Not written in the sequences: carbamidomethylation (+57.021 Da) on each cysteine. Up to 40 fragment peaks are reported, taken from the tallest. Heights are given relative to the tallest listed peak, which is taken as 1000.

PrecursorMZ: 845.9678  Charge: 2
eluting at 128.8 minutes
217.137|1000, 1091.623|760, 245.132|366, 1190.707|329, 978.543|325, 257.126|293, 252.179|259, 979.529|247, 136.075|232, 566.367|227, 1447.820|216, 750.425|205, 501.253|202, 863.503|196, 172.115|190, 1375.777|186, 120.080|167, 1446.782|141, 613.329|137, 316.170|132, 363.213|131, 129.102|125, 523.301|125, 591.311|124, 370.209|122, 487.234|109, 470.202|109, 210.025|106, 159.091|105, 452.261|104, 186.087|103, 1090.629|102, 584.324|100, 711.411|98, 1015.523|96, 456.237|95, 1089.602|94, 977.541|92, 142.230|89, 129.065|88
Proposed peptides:
1. MIAGQVLDINLAAEPK(+8.01) (almost certain)
Molecular formula: C68[13C]6H127N17[15N]2O23S
Calculated mass: 1689.9215 Da
Share of listed intensity explained: 64%
Bonds covered: 10 of 15
Protein: Heterogeneous nuclear ribonucleoproteins C1/C2 (HNRNPC, P07910)
Protein positions: 74-89
Neutral mass: 1689.921 Da
What each peak is: [(129.065, "int AG"), (186.087, "int GQ"), (217.137, "a2"), (245.132, "b2"), (252.179, "y2"), (257.126, "int AGQ"), (316.170, "b3"), (363.213, "y3-H2O"), (370.209, "int IAGQ"), (452.261, "y4"), (501.253, "b5"), (523.301, "y5"), (750.425, "y7"), (863.503, "y8"), (978.543, "y9"), (1091.623, "y10"), (1190.707, "y11"), (1375.777, "y13"), (1446.782, "y14")]

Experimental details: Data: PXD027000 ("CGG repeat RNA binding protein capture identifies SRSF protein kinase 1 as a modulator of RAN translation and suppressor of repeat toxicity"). Derived from Homo sapiens. The study captures proteins bound to CGG repeat RNA inside cells to find regulators of repeat-associated non-AUG (RAN) translation in FXTAS. HEK293T cells were SILAC-labelled, with light cells expressing a PP7-tagged AUG-nLuc control RNA, medium cells a CGG100 repeat RNA and heavy cells a GGGGCC70 repeat RNA. Tagged RNAs were pulled down via FLAG-tagged PP7 coat protein under basal conditions or after thapsigargin-induced stress, in two independent experiments. The sample: strain: HEK293T; material: cells; extract: FLAG pull-down of PP7-tagged RNA. The digestion used trypsin. Recorded with HCD fragmentation (instrument: Orbitrap Fusion).